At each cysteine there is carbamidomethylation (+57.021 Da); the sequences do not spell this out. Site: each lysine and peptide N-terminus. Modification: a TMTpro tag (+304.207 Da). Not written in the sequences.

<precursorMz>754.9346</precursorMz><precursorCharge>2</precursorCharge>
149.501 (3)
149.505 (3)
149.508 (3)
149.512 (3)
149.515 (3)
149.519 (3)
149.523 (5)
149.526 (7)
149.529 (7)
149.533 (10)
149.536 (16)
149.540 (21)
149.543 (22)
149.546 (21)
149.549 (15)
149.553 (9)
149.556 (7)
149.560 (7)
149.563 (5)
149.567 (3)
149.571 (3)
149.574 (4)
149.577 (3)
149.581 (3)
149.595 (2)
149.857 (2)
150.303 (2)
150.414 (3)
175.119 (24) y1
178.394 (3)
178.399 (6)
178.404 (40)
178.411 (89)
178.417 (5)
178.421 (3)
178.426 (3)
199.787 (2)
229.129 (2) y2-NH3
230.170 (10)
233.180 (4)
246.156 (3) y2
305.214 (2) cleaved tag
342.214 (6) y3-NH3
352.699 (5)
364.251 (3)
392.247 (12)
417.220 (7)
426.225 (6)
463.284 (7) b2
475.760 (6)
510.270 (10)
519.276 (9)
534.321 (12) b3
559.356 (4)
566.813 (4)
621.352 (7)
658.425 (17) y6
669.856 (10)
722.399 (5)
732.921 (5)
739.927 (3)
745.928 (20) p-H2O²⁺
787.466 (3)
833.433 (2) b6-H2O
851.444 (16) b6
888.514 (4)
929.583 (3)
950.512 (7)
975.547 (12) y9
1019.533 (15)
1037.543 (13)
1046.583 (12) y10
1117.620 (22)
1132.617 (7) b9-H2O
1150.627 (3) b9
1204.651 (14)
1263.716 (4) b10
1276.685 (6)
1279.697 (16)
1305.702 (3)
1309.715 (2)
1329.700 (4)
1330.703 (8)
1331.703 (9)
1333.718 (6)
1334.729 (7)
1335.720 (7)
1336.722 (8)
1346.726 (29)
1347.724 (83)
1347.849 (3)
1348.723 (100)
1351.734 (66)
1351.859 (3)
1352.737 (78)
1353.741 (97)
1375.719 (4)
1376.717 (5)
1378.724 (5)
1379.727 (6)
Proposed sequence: TGAESTSLVIAR (0.50) / TGAESTSVLIAR (0.15) / TGASETSLVIAR (0.05)

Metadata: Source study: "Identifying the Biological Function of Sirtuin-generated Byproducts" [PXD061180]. The sample material stems from Homo sapiens. Experimental condition: strain: HCT116; material: cell lysate; extract: soluble fraction after 48-58 °C heat gradient; multiplexed treatments: water control, O-acetyl-ADP-ribose, ADP-ribose, nicotinamide, NAD, AMP (1 mM each). The enzyme used for digestion was trypsin. Which instrument and fragmentation? Orbitrap Fusion Lumos and HCD.